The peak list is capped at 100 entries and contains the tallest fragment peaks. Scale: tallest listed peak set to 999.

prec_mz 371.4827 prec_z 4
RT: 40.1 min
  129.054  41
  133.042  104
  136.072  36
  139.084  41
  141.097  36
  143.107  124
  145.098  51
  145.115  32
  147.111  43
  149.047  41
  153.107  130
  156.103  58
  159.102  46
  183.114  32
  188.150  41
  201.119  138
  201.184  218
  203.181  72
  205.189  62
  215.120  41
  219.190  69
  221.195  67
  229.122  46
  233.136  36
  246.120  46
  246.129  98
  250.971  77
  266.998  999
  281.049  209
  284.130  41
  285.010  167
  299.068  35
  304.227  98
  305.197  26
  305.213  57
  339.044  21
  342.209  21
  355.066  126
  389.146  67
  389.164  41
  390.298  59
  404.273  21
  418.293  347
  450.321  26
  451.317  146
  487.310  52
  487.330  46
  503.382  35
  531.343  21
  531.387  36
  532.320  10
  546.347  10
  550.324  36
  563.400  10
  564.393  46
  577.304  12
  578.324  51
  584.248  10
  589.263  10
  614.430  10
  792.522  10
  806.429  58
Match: (itraq8)-IC(cam)LDILK(itraq8) (85%) / (itraq8)-LC(cam)LDLLK(itraq8) (5%)
Mass alone cannot separate the I and L versions.
Monoisotopic mass: 1481.9101 Da; Error: -5.7 ppm; Intensity explained: 19%; Cleavages seen: 6 of 6
Fragment assignments (first sequence): 451.317 -> y1 +K(itraq8) | 564.393 -> y2 +L | 792.522 -> y4 +DI | 418.293 -> b1 +(itraq8)-I | 578.324 -> b2 +C(cam) | 806.429 -> b4 +LD | 390.298 -> a1 | 550.324 -> a2 | 133.042 -> imm. C(cam) | 305.213 -> whole tag

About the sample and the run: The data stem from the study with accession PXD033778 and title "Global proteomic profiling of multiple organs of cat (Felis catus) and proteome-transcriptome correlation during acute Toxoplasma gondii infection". Sample organism: Felis catus. Proteins were subjected to digestion with trypsin. Spectrometer: TripleTOF 5600.